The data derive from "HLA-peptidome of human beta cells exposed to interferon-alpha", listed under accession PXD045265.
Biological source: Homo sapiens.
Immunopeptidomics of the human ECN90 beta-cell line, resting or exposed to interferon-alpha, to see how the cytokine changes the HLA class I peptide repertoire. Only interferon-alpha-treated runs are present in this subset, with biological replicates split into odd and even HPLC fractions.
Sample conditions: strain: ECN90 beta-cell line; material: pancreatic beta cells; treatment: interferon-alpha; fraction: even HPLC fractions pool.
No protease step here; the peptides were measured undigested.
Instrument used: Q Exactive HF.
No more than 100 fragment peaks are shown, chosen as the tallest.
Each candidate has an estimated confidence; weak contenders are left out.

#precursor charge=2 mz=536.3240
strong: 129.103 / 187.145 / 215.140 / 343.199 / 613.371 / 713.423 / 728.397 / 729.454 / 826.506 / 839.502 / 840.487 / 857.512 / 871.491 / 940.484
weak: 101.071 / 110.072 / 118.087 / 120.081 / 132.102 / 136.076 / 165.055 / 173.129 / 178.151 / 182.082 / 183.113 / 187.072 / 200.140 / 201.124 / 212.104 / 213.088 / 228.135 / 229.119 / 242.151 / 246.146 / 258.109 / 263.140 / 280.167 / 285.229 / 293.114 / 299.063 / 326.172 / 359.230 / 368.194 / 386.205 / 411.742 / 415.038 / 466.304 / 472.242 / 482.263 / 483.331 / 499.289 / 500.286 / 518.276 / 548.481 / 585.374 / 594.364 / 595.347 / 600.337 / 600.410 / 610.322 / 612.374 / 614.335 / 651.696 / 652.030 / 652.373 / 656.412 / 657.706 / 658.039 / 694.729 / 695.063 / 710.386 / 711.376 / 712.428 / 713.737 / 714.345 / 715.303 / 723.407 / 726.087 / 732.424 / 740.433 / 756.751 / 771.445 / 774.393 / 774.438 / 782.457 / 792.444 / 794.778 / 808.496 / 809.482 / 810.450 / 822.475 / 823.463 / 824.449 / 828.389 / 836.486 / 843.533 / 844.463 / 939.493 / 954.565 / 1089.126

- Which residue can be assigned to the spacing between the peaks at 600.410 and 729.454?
  It works out to 129.044, which fits glutamate (E) (residue mass 129.043).

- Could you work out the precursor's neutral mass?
  Taking the proton mass 1.00728 off the m/z and then multiplying by 2 gives 1070.633 Da.

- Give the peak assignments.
  118.087 is y1 +V | 246.146 is y2 +Q | 359.230 is y3 +L | 600.410 is y5 +KI | 729.454 is y6 +E | 857.512 is y7 +Q | 215.140 is b2 +TL | 343.199 is b3 +Q | 472.242 is b4 +E | 600.337 is b5 +K | 713.423 is b6 +I | 826.506 is b7 +L | 954.565 is b8 +Q | 228.135 is y2-18 | 229.119 is y2-17 | 712.428 is y6-17 | 839.502 is y7-18 | 840.487 is y7-17 | 326.172 is b3-17 | 808.496 is b7-18 | 809.482 is b7-17 | 187.145 is a2 | 368.194 is int. QEK-18 | 386.205 is int. QEK | 483.331 is int. KILQ | 499.289 is int. LQEK | 101.071 is Imm-Q

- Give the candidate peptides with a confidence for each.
  TLQEKILQV
Probability: 0.99

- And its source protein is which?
  Myosin-IIIa (MYO3A, Q8NEV4), residues 458 to 466.